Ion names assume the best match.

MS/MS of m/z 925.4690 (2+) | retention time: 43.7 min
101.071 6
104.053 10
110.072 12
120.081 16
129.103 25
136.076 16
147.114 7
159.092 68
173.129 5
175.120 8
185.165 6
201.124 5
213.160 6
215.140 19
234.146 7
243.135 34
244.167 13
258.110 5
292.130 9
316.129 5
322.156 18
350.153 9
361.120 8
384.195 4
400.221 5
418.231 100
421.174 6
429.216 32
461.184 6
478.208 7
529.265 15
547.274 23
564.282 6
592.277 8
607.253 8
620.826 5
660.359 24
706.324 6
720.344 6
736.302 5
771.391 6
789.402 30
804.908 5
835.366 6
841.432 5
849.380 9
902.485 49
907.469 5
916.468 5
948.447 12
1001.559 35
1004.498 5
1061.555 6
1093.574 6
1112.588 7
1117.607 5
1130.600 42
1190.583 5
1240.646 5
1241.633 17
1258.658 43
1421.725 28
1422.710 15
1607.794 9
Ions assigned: 147.114 (y1), 234.146 (y2), 418.231 (y4), 547.274 (y5), 660.359 (y6), 789.402 (y7), 902.485 (y8), 1001.559 (y9), 1130.600 (y10), 1258.658 (y11), 1421.725 (y12), 1607.794 (y13), 243.135 (b2), 429.216 (b3), 592.277 (b4), 720.344 (b5), 849.380 (b6), 948.447 (b7), 1190.583 (b9), 129.103 (y1-18), 400.221 (y4-18), 529.265 (y5-18), 771.391 (y7-18), 1112.588 (y10-18), 1240.646 (y11-18), 1241.633 (y11-17), 620.826 (y11-18^2), 215.140 (a2), 564.282 (a4), 916.468 (prec-18^2), 185.165 (internal VL-28), 213.160 (internal VL), 258.110 (internal QE), 292.130 (internal YQ), 316.129 (internal EW), 322.156 (internal WY-28), 350.153 (internal WY), 421.174 (internal YQE), 478.208 (internal WYQ), 607.253 (internal EWYQ), 101.071 (imm. Q), 136.076 (imm. Y), 159.092 (imm. W)
Leading candidate: IEWYQEVLELEPSSK
Match probability: 0.99
Could also be: none found
Modified residues: none | Intensity explained: 84% | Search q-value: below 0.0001 | Source protein: Tetratricopeptide repeat protein (DVU_1843, Q72AZ7) | Measured neutral mass: 1848.923 Da | Order not fixed by the main ion series: I1-E2, P12-S13

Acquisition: The study covers Nitratidesulfovibrio vulgaris str. Hildenborough and Methanococcus maripaludis S2. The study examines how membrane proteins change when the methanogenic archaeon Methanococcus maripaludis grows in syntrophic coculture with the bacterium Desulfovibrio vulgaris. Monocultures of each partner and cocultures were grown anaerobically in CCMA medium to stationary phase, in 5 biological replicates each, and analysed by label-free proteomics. Experimental condition: material: whole cells; medium: CCMA medium, anaerobic, 37 °C; time: stationary phase. Enzyme: trypsin. Instrument used: Orbitrap Exploris 480. Fragmentation used: HCD.